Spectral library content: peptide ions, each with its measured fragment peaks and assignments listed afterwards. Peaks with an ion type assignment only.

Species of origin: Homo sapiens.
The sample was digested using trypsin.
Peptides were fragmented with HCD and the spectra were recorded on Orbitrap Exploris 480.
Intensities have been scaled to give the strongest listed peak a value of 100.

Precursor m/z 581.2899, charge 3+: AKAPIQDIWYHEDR
(110.071, 67) imm(H)|(136.075, 50) imm(Y)|
(141.102, 29) int AP-CO|(159.091, 40) imm(W)|
(169.097, 36) int AP|(175.118, 70) y1|
(182.128, 11) b2-H2O|(183.112, 15) b2-NH3|
(183.148, 97) int PI-CO|(200.139, 77) b2|
(211.144, 39) int PI|(244.093, 17) int QD|
(253.166, 23) b3-H2O|(271.176, 40) b3|
(278.627, 16) y4²⁺|(290.144, 25) y2|
(339.201, 25) int PIQ|(357.173, 23) int IQD|
(419.187, 21) y3|(453.199, 11) y6²⁺|
(454.225, 47) int PIQD|(491.237, 17) y11³⁺|
(556.244, 70) y4|(622.276, 19) y9-H2O²⁺|
(622.768, 29) y9-NH3²⁺|(631.284, 19) y9²⁺|
(678.829, 11) y10-H2O²⁺|(687.826, 13) y10²⁺|
(719.305, 81) y5|(736.351, 29) y11²⁺|
(771.872, 17) y12²⁺|(905.384, 100) y6|
(1018.465, 40) y7|(1133.499, 57) y8|
(1244.538, 15) y9-NH3|(1261.557, 61) y9|
(1374.629, 19) y10
Certainty: very high

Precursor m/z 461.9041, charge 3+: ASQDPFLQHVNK
(110.071, 100) imm(H)|(120.080, 58) imm(F)|
(129.102, 100) y1-H2O|(130.086, 18) y1-NH3|
(131.081, 52) y2²⁺|(147.112, 29) y1|
(159.076, 33) b2|(261.155, 35) y2|
(269.125, 15) b3-H2O|(491.774, 50) y8²⁺|
(497.286, 28) y4|(608.317, 17) y5-NH3|
(623.329, 17) int PFLQH|(625.341, 29) y5|
(738.429, 35) y6|(885.485, 19) y7|
(982.541, 31) y8
Certainty: very high

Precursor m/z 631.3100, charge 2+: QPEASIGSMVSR
(112.086, 7) imm(R-NH3)|(143.117, 10) int IG-CO|
(158.092, 14) y1-NH3|(171.111, 7) int IG|
(173.128, 8) int SI-CO|(175.118, 56) y1|
(201.085, 7) int EA|(201.122, 7) int SI|
(208.107, 33) b2-H2O|(209.090, 17) b2-NH3|
(262.150, 8) y2|(337.148, 6) b3-H2O|
(338.132, 37) b3-NH3|(409.169, 7) b4-NH3|
(496.201, 9) b5-NH3|(579.289, 11) y5|
(622.305, 100) p-H2O²⁺|(636.310, 63) y6|
(749.392, 29) y7|(836.425, 37) y8|
(907.461, 19) y9|(1018.495, 5) y10-H2O|
(1036.503, 33) y10
Certainty: very high

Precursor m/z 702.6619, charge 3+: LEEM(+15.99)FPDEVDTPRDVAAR
(120.080, 28) imm(F)|(175.118, 14) y1|
(213.086, 6) int PD|(215.138, 24) a2|
(243.133, 20) b2|(259.071, 8) int EM(+15.99)-H2O|
(277.084, 9) int EM(+15.99)|(342.129, 5) int PDE|
(372.175, 9) b3|(416.260, 10) y4|
(443.247, 27) y8²⁺|(500.757, 4) y9²⁺|
(519.205, 5) b4|(550.295, 8) y10²⁺|
(614.815, 24) y11²⁺|(672.329, 11) y12²⁺|
(681.329, 4) p-CH4SO³⁺|(712.342, 5) y13-NH3²⁺|
(720.855, 100) y13²⁺|(767.411, 5) y7-NH3|
(794.388, 38) y14²⁺|(835.906, 9) y15-CH4SO²⁺|
(867.908, 8) y15²⁺|(868.407, 9) y15²⁺ isotope|
(885.487, 4) y8|(900.429, 13) y16-CH4SO²⁺|
(932.428, 8) y16²⁺|(983.484, 4) y9-NH3
Certainty: very high

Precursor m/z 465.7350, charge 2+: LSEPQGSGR
(112.087, 9) imm(R-NH3)|(158.092, 5) y1-NH3|
(173.128, 12) a2|(175.118, 28) y1|
(183.112, 21) b2-H2O|(189.087, 3) int SE-CO|
(198.124, 3) int PQ-CO|(199.070, 8) int SE-H2O|
(201.123, 14) b2|(217.081, 3) int SE|
(226.118, 10) int PQ|(232.140, 5) y2|
(292.642, 7) y6-NH3²⁺|(301.155, 38) y6²⁺|
(312.155, 8) b3-H2O|(319.173, 3) y3|
(376.193, 27) y4|(487.224, 10) y5-NH3|
(504.252, 18) y5|(583.293, 3) y6-H2O|
(584.273, 6) y6-NH3|(601.303, 100) y6|
(712.330, 5) y7-H2O|(799.369, 4) y8-H2O|
(817.377, 26) y8
Certainty: very high

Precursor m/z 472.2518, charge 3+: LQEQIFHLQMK
(110.071, 23) imm(H)|(120.080, 100) imm(F)|
(129.102, 36) y1-H2O|(130.086, 26) y1-NH3|
(147.112, 41) y1|(242.149, 19) b2|
(278.153, 10) y2|(519.294, 12) y4|
(656.350, 15) y5|(803.419, 16) y6|
(916.504, 8) y7
Certainty: very high